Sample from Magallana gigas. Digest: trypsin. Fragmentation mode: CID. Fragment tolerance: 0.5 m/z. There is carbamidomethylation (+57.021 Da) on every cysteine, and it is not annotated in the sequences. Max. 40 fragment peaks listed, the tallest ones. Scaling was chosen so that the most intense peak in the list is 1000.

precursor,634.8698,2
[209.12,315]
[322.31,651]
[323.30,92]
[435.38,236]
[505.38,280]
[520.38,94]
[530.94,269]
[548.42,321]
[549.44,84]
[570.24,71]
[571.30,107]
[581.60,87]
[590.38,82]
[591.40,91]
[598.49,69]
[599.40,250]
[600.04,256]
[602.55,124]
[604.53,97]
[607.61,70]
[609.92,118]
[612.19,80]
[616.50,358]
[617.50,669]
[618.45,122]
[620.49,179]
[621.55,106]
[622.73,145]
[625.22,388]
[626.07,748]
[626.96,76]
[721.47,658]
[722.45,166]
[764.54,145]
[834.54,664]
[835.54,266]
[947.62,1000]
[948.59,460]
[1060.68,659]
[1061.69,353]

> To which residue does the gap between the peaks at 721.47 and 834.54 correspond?
A difference of 113.07 is observed; it matches leucine or isoleucine (L/I), residue mass 113.08.

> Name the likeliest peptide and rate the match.
AHIILTDTTKR
Est. probability: 0.99
Alternatives: none

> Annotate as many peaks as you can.
209.12 = b2+, 322.31 = b3+, 435.38 = b4+, 505.38 = y4+, 520.38 = a5+, 530.94 = y9++, 548.42 = b5+, 549.44 = b5+ isotope, 590.38 = y10-H2O++, 599.40 = y10++, 620.49 = y5+, 626.07 = prec-H2O++, 721.47 = y6+, 722.45 = y6+ isotope, 764.54 = b7+, 834.54 = y7+, 835.54 = y7+ isotope, 947.62 = y8+, 948.59 = y8+ isotope, 1060.68 = y9+, 1061.69 = y9+ isotope

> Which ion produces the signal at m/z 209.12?
Peak at m/z 209.12, assigned b2+: the first 2 residues (AH), charge 1+.

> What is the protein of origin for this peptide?
DnaJ-like protein subfamily C member 5 (CGI_10020733, K1QRB9), residues 380 to 390 (not unique: other genes encoding it, 2).

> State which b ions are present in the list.
b2, b3, b4, b5 and b7.

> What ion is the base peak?
The identity of the m/z 947.62 peak is y8+: the last 8 residues (ILTDTTKR), charge 1+.